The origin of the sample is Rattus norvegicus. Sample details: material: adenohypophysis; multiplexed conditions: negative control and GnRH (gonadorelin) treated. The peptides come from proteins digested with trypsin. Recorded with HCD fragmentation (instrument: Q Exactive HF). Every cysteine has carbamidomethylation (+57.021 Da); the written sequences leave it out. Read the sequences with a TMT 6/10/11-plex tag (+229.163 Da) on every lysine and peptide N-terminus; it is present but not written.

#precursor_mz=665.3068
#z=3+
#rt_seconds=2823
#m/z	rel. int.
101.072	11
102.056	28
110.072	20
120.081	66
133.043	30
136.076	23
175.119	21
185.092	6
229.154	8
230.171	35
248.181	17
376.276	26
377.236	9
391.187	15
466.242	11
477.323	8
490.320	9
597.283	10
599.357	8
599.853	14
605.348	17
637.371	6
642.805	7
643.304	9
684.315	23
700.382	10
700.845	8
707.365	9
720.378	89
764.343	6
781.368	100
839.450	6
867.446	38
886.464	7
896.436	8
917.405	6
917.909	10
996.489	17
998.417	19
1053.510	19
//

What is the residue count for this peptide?
A total of 14 residues.

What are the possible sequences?
FLDDFEGCPSMYQR
Conf.: 99%

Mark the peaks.
101.07 (imm Q); 102.06 (imm E); 120.08 (imm F); 133.04 (imm C(cam)); 136.08 (imm Y); 175.12 (y1); 185.09 (int. PS); 230.17 (tag ion); 377.24 (b1); 391.19 (y6^2); 466.24 (y3); 490.32 (b2); 597.28 (y4); 605.35 (b3); 684.32 (y5); 720.38 (b4); 764.34 (y6-NH3); 781.37 (y6); 839.45 (a5); 867.45 (b5); 996.49 (b6); 998.42 (y8); 1053.51 (b7)

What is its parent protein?
Gamma-glutamylaminecyclotransferase (Ggact, Q4KM86), residues 77 to 90.

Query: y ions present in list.
y1, y3, y4, y5, y6 and y8.